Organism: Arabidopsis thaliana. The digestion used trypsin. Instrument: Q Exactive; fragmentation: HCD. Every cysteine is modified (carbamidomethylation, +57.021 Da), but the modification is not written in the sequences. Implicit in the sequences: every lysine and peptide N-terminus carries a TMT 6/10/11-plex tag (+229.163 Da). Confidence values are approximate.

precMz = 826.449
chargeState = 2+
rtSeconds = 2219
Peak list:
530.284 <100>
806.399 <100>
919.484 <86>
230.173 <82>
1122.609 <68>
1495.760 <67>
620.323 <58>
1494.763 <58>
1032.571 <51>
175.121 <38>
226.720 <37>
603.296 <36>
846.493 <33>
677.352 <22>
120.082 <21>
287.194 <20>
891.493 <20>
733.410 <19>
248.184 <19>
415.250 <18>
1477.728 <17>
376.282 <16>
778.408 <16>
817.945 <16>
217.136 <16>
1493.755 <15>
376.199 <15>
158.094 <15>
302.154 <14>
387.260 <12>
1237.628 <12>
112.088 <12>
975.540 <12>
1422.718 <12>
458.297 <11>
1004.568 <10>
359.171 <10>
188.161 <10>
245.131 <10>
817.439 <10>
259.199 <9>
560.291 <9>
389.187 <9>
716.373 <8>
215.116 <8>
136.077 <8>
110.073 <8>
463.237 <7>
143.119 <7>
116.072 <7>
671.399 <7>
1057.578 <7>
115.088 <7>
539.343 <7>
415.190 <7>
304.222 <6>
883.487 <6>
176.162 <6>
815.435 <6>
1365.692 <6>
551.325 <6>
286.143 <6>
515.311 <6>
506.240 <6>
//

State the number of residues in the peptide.
Its length is 13 residues.

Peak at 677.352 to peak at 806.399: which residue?
Subtraction gives 129.047, which matches the residue mass of glutamate (E) (129.043).

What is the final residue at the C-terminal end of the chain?
That is arginine (R).

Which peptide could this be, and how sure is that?
GQDFELLPFGSGR, probability 99%

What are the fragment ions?
y1 +R = 175.12, y4 +GSG = 376.20, y6 +PF = 620.32, y7 +L = 733.41, y8 +L = 846.49, y9 +E = 975.54, y10 +F = 1122.61, y11 +D = 1237.63, y12 +Q = 1365.69, b1 +G = 287.19, b2 +Q = 415.25, b3 +D = 530.28, b4 +F = 677.35, b5 +E = 806.40, b6 +L = 919.48, b7 +L = 1032.57, y1-NH3 = 158.09, y2-NH3 = 215.12, y3-NH3 = 302.15, y4-NH3 = 359.17, y5-NH3 = 506.24, y6-NH3 = 603.30, y7-NH3 = 716.37, a1 = 259.20, a2 = 387.26, a5 = 778.41, a6 = 891.49, a7 = 1004.57, prec-H2O++ = 817.44, int PF-CO = 217.14, int PF = 245.13, int PFGS = 389.19, immonium R-NH3 = 112.09, immonium F = 120.08, whole tag = 230.17, prec-H2O++ isotope = 817.95

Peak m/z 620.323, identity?
The ion observed at m/z 620.323 is y6. It represents the last 6 residues (PFGSGR), charge 1+.

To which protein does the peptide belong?
Cytochrome P450 83B1 (CYP83B1, O65782), residues 426 to 438 (not unique: other genes encoding it, 2).

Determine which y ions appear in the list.
y1, y4, y6, y7, y8, y9, y10, y11 and y12.

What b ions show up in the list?
b1, b2, b3, b4, b5, b6 and b7.